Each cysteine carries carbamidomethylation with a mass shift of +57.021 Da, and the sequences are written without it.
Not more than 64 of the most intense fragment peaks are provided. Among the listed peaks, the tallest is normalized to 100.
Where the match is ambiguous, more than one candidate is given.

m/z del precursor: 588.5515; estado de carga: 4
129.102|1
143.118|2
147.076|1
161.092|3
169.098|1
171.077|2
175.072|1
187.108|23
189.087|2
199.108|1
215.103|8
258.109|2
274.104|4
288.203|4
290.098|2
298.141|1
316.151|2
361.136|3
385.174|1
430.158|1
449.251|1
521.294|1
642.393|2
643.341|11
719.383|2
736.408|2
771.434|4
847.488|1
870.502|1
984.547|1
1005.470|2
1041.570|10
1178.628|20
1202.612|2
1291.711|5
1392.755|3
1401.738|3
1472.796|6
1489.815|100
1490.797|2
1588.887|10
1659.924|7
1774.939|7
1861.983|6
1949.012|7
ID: DVTSSSDAVPTIHGNVKPEEIR
How sure: 70%
Runners-up: DVTSSSDAVPTLHGNVKPEEIR - 25%
Leucine and isoleucine cannot be told apart here.
Identified fragments (first sequence): 1489.815 [y13] | 187.108 [a2] | 1178.628 [y10] | 643.341 [y5] | 1588.887 [y14] | 1041.570 [y9] | 215.103 [b2] | 1659.924 [y15] | 1949.012 [y18] | 1774.939 [y16] | 1472.796 [y13-NH3] | 1861.983 [y17] | 1291.711 [y11] | 274.104 [int(SDA)] | 771.434 [y6] | 288.203 [y2] | 1392.755 [y12] | 361.136 [int(SSDA)] | 161.092 [int(TS-CO)] | 189.087 [int(TS)] | 316.151 [b3] | 736.408 [y13-H2O++] | 290.098 [int(SSD)] | 171.077 [int(TS-H2O)] | 175.072 [int(SS)] | 449.251 [int(PTIH)] | 521.294 [y9++] | 298.141 [b3-H2O] | 870.502 [y7] | 199.108 [int(PT)] | 984.547 [y8] | 147.076 [int(SS-CO)] | 385.174 [b4-H2O]

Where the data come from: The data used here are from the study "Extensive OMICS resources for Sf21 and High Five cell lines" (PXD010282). Organisms in this study: Spodoptera frugiperda and Trichoplusia ni. Experimental condition: strain: High Five; material: cells; extract: tryptic peptides, high pH reversed-phase prefractionated; method: MaxQuant Andromeda peak list, HCD FTMS. Digestion of the proteins employed trypsin. Multiply charged fragments may be listed at their singly charged m/z, since the data were charge-deconvoluted.